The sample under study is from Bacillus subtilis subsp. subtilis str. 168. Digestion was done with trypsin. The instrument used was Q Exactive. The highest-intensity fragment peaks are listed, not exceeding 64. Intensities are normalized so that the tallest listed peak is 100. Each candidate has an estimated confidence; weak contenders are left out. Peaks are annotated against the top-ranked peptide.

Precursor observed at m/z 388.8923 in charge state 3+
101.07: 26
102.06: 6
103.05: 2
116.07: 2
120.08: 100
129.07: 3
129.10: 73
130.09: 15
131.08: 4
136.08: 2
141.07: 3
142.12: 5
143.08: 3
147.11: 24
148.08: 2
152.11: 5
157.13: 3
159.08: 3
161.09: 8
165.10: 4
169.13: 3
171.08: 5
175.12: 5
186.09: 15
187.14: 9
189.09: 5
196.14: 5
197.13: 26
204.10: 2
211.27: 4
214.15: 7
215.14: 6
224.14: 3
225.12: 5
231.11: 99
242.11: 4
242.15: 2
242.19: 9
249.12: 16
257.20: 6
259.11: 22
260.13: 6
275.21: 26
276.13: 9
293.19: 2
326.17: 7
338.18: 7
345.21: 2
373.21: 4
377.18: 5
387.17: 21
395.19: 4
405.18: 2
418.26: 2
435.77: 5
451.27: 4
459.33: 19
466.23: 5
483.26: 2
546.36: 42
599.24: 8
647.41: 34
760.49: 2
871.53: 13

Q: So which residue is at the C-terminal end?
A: Lysine, K.

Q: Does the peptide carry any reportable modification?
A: Negative.

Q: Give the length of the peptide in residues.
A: Peptide length = 10 residues.

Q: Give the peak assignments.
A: 147.11 y_1 +K, 275.21 y_2 +K, 459.33 y_4 +AI, 546.36 y_5 +S, 647.41 y_6 +T, 760.49 y_7 +L, 405.18 b_3 +EFQ, 129.10 y_1-H2O, 130.09 y_1-NH3, 257.20 y_2-H2O, 871.53 y_8-NH3, 435.77 y_8-H2O++, 259.11 b_2-H2O, 387.17 b_3-H2O, 102.06 a_1, 249.12 a_2, 377.18 a_3, 131.08 int(SA-CO), 141.07 int(SA-H2O), 159.08 int(SA), 161.09 int(TS-CO), 171.08 int(TS-H2O), 187.14 int(LT-CO), 189.09 int(TS), 197.13 int(LT-H2O), 214.15 int(QL-CO), 215.14 int(LT), 242.11 int(TSA-H2O), 242.15 int(QL), 242.19 int(IK), 260.13 int(TSA), 276.13 int(FQ), 373.21 int(LTSA), 101.07 imm(Q), 120.08 imm(F)

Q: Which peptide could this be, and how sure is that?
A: EFQLTSAIKK (confident)

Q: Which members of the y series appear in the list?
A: y1, y2, y4, y5, y6 and y7.

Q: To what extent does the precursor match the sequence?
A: The theoretical m/z is 388.8923, which gives an error of 0.0 ppm.

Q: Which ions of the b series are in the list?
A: b3.

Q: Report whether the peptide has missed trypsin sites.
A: Yes, 1: after K9.